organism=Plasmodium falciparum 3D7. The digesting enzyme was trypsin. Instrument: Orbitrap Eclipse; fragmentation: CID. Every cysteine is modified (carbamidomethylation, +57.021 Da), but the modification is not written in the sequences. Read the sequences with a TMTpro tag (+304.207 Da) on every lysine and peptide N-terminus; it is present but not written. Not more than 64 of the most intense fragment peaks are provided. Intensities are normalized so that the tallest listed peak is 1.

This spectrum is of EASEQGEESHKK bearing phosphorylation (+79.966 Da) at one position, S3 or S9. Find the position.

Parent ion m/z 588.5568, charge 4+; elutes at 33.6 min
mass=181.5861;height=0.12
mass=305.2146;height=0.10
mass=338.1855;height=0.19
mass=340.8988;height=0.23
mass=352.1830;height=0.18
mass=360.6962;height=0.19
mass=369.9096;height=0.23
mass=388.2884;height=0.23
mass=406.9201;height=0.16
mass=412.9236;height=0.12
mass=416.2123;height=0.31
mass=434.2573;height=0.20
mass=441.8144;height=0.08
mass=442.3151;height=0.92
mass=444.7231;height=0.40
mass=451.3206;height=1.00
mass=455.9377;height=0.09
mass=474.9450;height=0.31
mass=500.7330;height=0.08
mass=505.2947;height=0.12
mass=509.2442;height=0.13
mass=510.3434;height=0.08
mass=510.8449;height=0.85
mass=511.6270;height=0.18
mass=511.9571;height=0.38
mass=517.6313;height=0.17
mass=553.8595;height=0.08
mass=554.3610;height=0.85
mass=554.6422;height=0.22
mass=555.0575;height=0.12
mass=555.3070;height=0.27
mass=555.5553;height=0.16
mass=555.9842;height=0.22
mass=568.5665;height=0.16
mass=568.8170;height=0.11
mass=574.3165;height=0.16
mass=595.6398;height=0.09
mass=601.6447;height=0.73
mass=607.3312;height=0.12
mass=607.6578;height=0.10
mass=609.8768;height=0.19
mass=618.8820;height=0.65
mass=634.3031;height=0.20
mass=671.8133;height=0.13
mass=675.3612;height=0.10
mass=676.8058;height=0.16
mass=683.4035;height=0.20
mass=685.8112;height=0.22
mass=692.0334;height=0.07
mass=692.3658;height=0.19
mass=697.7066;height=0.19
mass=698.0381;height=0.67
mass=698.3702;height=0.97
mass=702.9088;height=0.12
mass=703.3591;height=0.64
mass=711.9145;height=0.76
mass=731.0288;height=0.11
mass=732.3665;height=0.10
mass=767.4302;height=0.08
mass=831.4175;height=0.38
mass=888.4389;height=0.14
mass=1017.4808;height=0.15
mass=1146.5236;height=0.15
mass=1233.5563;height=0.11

Localization to S3 is in line with y4++ at 554.3610, y5++ at 618.8820 and y7++ at 711.9145; localization to S9 is not. The site is S3, that is, EAS(+79.97)EQGEESHKK.

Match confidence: confident, 99%
Marked peaks: {"tag ion": 305.2146, "y3+++": 340.8988, "y4+++": 369.9096, "y5+++": 412.9236, "b1": 434.2573, "y2++": 442.3151, "y1": 451.3206, "y6+++": 455.9377, "y7+++": 474.9450, "b2": 505.2947, "y3++": 510.8449, "y8+++": 517.6313, "y4++": 554.3610, "b3-H3PO4": 574.3165, "y5-H2O++": 609.8768, "y5++": 618.8820, "b11+++": 634.3031, "y6++": 683.4035, "b10-H3PO4++": 685.8112, "y7-H2O++": 702.9088, "b4-H3PO4": 703.3591, "y7++": 711.9145, "y8-NH3++": 767.4302, "b5-H3PO4": 831.4175, "b6-H3PO4": 888.4389, "b7-H3PO4": 1017.4808, "b8-H3PO4": 1146.5236, "b9-H3PO4": 1233.5563}